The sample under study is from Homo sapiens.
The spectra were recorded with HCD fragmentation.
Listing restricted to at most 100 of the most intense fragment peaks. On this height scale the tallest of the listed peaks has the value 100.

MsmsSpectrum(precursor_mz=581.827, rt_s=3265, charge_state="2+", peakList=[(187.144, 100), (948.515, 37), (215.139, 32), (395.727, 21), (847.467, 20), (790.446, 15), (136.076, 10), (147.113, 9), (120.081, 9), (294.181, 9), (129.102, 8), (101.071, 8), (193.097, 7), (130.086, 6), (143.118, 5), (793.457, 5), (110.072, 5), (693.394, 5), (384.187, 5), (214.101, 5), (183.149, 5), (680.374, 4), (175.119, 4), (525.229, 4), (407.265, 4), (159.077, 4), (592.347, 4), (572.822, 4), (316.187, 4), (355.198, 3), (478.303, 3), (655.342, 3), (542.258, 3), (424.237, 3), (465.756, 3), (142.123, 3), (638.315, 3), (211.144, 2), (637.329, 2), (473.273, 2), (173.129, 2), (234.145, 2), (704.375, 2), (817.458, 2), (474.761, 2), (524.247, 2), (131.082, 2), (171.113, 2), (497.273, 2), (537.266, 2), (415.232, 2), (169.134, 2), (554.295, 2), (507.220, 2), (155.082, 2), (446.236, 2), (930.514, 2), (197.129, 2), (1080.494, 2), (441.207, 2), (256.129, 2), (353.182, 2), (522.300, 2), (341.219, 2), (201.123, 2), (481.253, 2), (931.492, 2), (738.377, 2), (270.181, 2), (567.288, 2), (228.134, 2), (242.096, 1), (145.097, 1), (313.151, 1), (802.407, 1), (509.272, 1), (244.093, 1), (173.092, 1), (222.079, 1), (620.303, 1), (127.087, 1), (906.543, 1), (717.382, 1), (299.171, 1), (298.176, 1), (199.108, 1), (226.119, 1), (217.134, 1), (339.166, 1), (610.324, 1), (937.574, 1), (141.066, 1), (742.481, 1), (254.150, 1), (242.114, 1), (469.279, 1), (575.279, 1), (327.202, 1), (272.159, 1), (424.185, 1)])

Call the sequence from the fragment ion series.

From precursor m/z 581.827 and charge 2+, the neutral mass comes to 1161.639 Da.

y-ion series, C-terminus onward, starting at 19.018 (water plus a proton):
y1 147.113: +128.095 = K
y2 294.181: +147.068 = F
y3 407.265: +113.084 = L/I
y4 478.303: +71.038 = A
y5 592.347: +114.044 = N
y6 693.394: +101.047 = T
y7 790.446: +97.052 = P
y8 847.467: +57.021 = G
y9 948.515: +101.048 = T
From the last y ion to the whole peptide (MH+): 214.13 = maybe L/I + T; order not shown

Starting from a proton (1.007), the b series reads from the N-terminus:
b2 215.139: +214.132 = maybe L/I + T; order not shown
b3 316.187: +101.048 = T

Combined: [214.132]TGPTNALFK. These steps give only the mass of each gap. I and L are not distinguished.

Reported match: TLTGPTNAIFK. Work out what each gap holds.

TL accounts for the 214.132 gap (calc. 214.132).
Its calculated mass is 1161.639 Da, and the precursor gives 1161.639.

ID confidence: 99%
Fragment matches:
ion	m/z
F immonium	120.081
internal-GP-CO	127.087
y1-H2O	129.102
y1-NH3	130.086
internal-TG-CO	131.082
internal-TG-H2O	141.066
y1	147.113
internal-GP	155.082
internal-TG	159.077
internal-PT-CO	171.113
a2	187.144
b2-H2O	197.129
internal-PT	199.108
b2	215.139
internal-LTG-H2O	254.150
internal-TGP	256.129
internal-LTG	272.159
y2	294.181
b3-H2O	298.176
internal-NAI	299.171
internal-PTN	313.151
b3	316.187
b4-H2O	355.198
internal-PTNA	384.187
y7++	395.727
y3	407.265
y8-H2O++	415.232
y8++	424.237
y9-H2O++	465.756
y9++	474.761
y4	478.303
internal-PTNAI	497.273
y10-H2O++	522.300
p-H2O++	572.822
y5	592.347
y6	693.394
b8-H2O	738.377
y7	790.446
y8	847.467
y9-NH3	931.492
y9	948.515